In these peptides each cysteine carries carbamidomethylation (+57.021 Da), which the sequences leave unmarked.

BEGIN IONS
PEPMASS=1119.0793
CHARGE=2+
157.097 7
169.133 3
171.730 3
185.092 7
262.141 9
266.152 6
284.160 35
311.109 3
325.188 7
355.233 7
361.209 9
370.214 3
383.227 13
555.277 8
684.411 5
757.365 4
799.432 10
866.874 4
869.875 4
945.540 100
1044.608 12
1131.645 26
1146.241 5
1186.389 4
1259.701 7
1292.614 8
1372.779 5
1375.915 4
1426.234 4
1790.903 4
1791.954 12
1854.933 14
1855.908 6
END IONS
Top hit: SPVVGDYM(+15.99)LQSVPLNFLVDK [high]
Modified residues: oxidation on M8
Formula: C102H161N23O31S
Calculated mass: 2236.1450 Da
Intensity explained: 80%
Bonds covered: 11 of 19
Protein match: Alkyl hydroperoxide reductase (BKM63_15320, A0A1J7CN38)
Position in protein: 120-139
Organism: Flavobacterium johnsoniae
Neutral mass: 2236.144 Da
Interpreted peaks: y2 (262.141) | y3 (361.209) | y8 (945.540) | y9 (1044.608) | y10 (1131.645) | y11 (1259.701) | y12 (1372.779) | y16 (1854.933) | b2 (185.092) | b3 (284.160) | b4 (383.227) | b6 (555.277) | b12 (1292.614) | b3-18 (266.152) | a2 (157.097) | a4 (355.233) | internal YM(+15.99) (311.109) | internal PLN (325.188) | internal PLNFLV (684.411)

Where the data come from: The sample was sourced from Flavobacterium johnsoniae. The sample: strain: CJ1827 (streptomycin-resistant derivative of ATCC 17061); material: cell lysate; medium: Casitone Yeast Extract (CYE); extract: anti-GFP co-immunoprecipitation after DSSO cross-linking. The proteins underwent trypsin digestion. Spectrometer: Q Exactive Plus. Multiply charged fragments may be listed at their singly charged m/z, since the data were charge-deconvoluted.